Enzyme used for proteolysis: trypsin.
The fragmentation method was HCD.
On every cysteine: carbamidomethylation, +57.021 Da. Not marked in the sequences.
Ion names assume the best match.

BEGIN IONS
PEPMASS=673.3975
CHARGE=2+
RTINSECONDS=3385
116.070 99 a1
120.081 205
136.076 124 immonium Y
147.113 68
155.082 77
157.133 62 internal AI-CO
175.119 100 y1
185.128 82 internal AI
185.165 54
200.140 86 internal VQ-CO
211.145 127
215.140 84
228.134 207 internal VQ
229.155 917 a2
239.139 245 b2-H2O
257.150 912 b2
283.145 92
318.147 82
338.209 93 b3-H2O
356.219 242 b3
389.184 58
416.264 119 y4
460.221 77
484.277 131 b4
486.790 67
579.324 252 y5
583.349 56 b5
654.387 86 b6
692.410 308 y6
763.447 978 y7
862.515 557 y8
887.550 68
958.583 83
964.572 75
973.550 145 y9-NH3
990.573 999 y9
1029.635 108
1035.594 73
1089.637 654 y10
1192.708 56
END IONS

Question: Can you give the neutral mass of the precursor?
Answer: Multiplying (m/z − 1.00728) by 2 gives a neutral mass of 1344.780 Da.

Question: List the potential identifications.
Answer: (+42.01)-TLVQVAIYALGR (99%)